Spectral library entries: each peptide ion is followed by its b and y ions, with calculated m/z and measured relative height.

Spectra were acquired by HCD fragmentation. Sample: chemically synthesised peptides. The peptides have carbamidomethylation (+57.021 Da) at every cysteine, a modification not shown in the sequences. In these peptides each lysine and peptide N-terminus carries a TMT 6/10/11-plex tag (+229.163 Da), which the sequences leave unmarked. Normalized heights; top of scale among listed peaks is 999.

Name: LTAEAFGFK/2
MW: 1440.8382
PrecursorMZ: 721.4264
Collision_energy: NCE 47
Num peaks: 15
343.254 999 b1
376.276 519 y1
444.302 629 b2
515.339 370 b3
523.344 170 y2
580.366 290 y3
644.382 699 b4
715.419 270 b5
727.434 140 y4
798.471 90 y5
862.487 70 b6
919.509 50 b7
927.514 30 y6
998.551 30 y7
1099.599 20 y8

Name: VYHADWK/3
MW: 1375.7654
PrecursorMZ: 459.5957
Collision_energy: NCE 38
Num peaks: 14
281.681 10 y2^2
315.184 410 b3^2
329.239 380 b1
350.703 40 b4^2
376.276 470 y1
408.216 250 b5^2
443.243 30 y5^2
492.302 999 b2
562.355 460 y2
629.361 90 b3
677.382 230 y3
700.398 10 b4
748.419 120 y4
815.425 40 b5

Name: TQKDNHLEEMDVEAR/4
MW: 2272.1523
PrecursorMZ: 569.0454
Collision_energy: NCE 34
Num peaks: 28
175.119 130 y1
246.156 260 y2
331.218 10 b1
375.199 80 y3
394.893 450 b6^3
408.771 20 b3^2
432.587 170 b7^3
466.284 549 b4^2
474.267 210 y4
475.601 380 b8^3
518.616 370 b9^3
523.306 999 b5^2
562.296 60 b10^3
589.294 270 y5
591.835 939 b6^2
600.638 290 b11^3
614.785 30 y10^2
648.377 50 b7^2
671.806 70 y11^2
676.675 30 b13^3
700.354 40 b14^3
712.899 40 b8^2
720.334 170 y6
777.420 70 b9^2
849.377 260 y7
900.454 40 b11^2
978.420 330 y8
1091.504 80 y9

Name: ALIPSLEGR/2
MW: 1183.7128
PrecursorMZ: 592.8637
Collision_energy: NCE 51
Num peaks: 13
175.119 549 y1
232.140 450 y2
301.207 999 b1
361.183 50 y3
414.291 889 b2
474.267 30 y4
527.375 450 b3
561.299 30 y5
624.428 10 b4
658.352 130 y6
711.460 50 b5
771.436 20 y7
884.520 20 y8

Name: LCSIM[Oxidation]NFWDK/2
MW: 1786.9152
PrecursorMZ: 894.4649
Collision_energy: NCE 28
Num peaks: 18
343.254 320 b1
376.276 999 y1
491.303 170 y2
503.285 180 b2
590.317 200 b3
677.382 200 y3
703.401 230 b4
824.450 100 y4
850.436 90 b5
938.493 140 y5
964.479 70 b6
1085.529 60 y6
1111.548 50 b7
1198.613 20 y7
1285.645 50 y8
1297.627 40 b8
1412.654 190 b9
1445.675 70 y9

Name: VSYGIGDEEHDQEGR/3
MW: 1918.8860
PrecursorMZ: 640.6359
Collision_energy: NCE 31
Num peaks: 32
175.119 110 y1
232.140 400 y2
329.239 110 b1
361.183 50 y3
371.167 709 y6^2
416.271 110 b2
435.689 180 y7^2
489.242 390 y4
500.210 320 y8^2
557.723 120 y9^2
579.334 130 b3
586.234 360 y10^2
604.269 619 y5
636.355 999 b4
642.776 80 y11^2
658.820 280 b10^2
671.287 90 y12^2
716.333 490 b11^2
741.327 599 y6
749.440 410 b5
752.819 30 y13^2
780.362 200 b12^2
796.335 180 y14^2
806.461 160 b6
844.884 390 b13^2
870.370 230 y7
921.488 589 b7
999.413 100 y8
1050.531 300 b8
1114.440 80 y9
1171.461 270 y10
1179.573 480 b9

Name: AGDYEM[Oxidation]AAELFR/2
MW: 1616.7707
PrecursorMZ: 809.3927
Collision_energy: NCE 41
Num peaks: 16
175.119 649 y1
301.207 240 b1
322.187 110 y2
358.229 90 b2
435.271 330 y3
473.256 999 b3
564.314 70 y4
635.351 110 y5
636.319 320 b4
706.388 190 y6
765.362 450 b5
912.397 40 b6
983.434 20 b7
1054.471 20 b8
1183.514 20 b9
1296.598 10 b10

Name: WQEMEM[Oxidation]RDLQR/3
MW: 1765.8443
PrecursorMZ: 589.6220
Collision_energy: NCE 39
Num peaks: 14
175.119 999 y1
303.178 137 y2
344.198 178 y5^2
416.262 985 y3
417.716 150 y6^2
531.289 315 y4
544.308 506 b2
547.758 55 y8^2
673.351 876 b3
676.302 123 b8^2
732.844 27 b9^2
796.874 41 b10^2
804.391 287 b4
933.434 246 b5

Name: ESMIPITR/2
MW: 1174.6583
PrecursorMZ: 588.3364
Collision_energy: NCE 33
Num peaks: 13
175.119 999 y1
276.167 80 y2
359.213 350 b1
446.245 110 b2
486.303 230 y4
577.285 460 b3
599.388 70 y5
690.369 749 b4
730.428 50 y6
787.422 40 b5
817.460 200 y7
900.506 140 b6
1001.554 90 b7

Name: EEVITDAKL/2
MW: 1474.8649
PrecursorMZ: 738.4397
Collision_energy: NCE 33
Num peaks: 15
359.213 350 b1
488.255 509 b2
489.360 130 y2
560.397 999 y3
587.324 450 b3
672.892 539 b8^2
675.424 140 y4
700.408 350 b4
776.472 340 y5
801.456 80 b5
889.556 220 y6
916.482 490 b6
987.520 60 b7
988.624 120 y7
1117.667 110 y8

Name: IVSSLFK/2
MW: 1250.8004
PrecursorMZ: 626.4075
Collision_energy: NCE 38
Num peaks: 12
343.254 999 b1
376.276 440 y1
442.323 390 b2
523.344 300 y2
529.355 150 b3
616.387 180 b4
636.428 110 y3
723.460 120 y4
729.471 140 b5
810.492 260 y5
876.539 70 b6
909.561 310 y6